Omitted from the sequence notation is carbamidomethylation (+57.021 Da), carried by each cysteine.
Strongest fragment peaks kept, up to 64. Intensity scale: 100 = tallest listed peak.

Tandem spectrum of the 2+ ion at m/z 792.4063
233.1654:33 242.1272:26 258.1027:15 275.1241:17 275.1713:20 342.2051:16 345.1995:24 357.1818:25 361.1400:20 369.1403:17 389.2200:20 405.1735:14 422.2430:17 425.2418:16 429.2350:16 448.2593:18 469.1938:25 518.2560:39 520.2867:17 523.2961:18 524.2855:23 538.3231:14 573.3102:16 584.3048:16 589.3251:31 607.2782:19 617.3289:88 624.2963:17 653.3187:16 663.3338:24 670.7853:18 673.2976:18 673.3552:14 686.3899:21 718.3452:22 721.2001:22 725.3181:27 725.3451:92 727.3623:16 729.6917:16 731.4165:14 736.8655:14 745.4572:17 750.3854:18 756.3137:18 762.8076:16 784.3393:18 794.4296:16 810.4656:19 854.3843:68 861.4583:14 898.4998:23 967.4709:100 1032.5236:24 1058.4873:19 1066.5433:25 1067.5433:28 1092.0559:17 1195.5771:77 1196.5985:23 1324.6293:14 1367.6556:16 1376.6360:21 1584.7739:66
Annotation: 233.1654 -> a(2), 275.1713 -> y(2), 342.2051 -> int EVL, 389.2200 -> b(3), 405.1735 -> int FQE, 422.2430 -> y(3), 429.2350 -> int VLES, 518.2560 -> b(4), 523.2961 -> y(4), 617.3289 -> b(5), 653.3187 -> y(11)-H2O²⁺, 725.3451 -> y(6), 854.3843 -> y(7), 967.4709 -> y(8), 1066.5433 -> y(9), 1067.5433 -> y(9) 13C, 1195.5771 -> y(10)
Ranking:
1) LFQEVLESDTFQK [firm, 99%]
PTMs: none
Mass error: +6.4 ppm
Intensity explained: 42%
Bonds covered: 8 of 12
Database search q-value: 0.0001
Taxon: Flavobacterium johnsoniae

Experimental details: Sample organism: Flavobacterium johnsoniae. Enzymatic digestion was performed using trypsin. Spectra were acquired on timsTOF Pro.